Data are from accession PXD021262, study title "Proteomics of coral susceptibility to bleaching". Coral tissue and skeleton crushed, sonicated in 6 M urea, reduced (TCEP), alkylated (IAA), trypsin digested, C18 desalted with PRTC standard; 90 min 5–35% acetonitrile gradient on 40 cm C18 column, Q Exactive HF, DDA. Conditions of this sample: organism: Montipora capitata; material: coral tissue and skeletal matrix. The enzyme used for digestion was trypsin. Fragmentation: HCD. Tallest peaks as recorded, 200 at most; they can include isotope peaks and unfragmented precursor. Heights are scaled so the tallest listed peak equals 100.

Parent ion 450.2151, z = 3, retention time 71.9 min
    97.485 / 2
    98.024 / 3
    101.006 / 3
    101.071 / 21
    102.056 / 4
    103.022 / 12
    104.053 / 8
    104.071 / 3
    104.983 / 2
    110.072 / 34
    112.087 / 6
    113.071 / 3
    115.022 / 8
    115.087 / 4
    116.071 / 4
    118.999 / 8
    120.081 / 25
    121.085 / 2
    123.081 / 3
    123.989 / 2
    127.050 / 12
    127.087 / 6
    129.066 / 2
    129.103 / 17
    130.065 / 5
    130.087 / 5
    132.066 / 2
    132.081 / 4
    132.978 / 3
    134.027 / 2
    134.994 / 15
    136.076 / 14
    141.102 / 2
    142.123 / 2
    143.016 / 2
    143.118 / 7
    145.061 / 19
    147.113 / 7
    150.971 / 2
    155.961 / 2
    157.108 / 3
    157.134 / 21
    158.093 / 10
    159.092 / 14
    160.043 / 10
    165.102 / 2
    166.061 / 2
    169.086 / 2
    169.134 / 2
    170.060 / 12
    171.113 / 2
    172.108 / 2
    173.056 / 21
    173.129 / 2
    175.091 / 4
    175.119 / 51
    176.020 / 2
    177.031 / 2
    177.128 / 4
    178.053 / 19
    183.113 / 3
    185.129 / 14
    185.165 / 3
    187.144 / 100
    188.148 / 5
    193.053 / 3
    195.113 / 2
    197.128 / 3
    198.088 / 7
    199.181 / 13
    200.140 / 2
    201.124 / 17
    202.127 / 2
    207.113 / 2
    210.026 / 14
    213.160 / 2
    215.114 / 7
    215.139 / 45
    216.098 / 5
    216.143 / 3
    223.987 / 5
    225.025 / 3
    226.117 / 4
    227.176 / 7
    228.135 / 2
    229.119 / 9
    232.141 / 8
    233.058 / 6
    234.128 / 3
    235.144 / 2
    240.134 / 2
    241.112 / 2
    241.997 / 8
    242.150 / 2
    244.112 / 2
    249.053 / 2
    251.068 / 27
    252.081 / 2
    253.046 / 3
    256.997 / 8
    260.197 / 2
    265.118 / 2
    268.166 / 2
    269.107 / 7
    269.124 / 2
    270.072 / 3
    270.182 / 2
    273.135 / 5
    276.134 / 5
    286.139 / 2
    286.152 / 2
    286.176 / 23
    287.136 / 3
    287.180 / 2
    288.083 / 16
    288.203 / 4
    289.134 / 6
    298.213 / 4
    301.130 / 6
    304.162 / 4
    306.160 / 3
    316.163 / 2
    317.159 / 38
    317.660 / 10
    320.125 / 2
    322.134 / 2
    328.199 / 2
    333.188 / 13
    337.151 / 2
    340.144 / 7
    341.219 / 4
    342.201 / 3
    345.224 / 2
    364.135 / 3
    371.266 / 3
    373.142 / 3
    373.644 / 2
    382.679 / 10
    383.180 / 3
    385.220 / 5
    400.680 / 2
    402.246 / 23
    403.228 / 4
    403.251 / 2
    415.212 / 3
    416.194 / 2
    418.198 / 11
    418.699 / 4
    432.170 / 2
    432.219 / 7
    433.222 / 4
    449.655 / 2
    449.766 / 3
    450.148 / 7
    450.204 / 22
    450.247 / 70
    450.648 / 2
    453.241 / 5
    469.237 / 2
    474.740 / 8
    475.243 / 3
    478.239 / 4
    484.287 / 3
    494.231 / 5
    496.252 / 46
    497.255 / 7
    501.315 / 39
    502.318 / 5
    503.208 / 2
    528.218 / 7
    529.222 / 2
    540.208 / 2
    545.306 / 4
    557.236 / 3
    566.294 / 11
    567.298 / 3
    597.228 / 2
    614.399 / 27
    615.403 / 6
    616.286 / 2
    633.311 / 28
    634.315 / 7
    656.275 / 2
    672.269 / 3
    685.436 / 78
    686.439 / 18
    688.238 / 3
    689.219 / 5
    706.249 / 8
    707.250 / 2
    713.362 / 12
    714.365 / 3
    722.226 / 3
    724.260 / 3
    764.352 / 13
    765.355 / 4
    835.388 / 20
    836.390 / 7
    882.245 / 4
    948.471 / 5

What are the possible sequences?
{"DGDLLAMHYTGR": "99%"}

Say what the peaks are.
175.12 = y1 | 232.14 = y2 | 333.19 = y3 | 496.25 = y4 | 633.31 = y5 | 317.16 = y5++ | 764.35 = y6 | 382.68 = y6++ | 835.39 = y7 | 418.20 = y7++ | 948.47 = y8 | 474.74 = y8++ | 173.06 = b2 | 288.08 = b3 | 157.11 = y1-H2O | 158.09 = y1-NH3 | 215.11 = y2-NH3 | 316.16 = y3-NH3 | 478.24 = y4-H2O | 616.29 = y5-NH3 | 270.07 = b3-H2O | 145.06 = a2 | 286.14 = internal-GDL | 298.21 = internal-LLA | 340.14 = internal-AMH | 342.20 = internal-DLL | 432.17 = internal-MHY | 503.21 = internal-AMHY | 104.05 = immonium M | 110.07 = immonium H | 112.09 = immonium R-NH3 | 136.08 = immonium Y | 317.66 = y5++ isotope | 383.18 = y6++ isotope | 418.70 = y7++ isotope | 475.24 = y8++ isotope | 497.26 = y4 isotope | 634.32 = y5 isotope | 765.36 = y6 isotope | 836.39 = y7 isotope

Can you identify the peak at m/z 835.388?
The peak at m/z 835.388 is y7: the last 7 residues (AMHYTGR), charge 1+.

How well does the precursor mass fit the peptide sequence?
Calculated m/z 450.2153 implies an error of -0.5 ppm.

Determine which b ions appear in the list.
b2 and b3.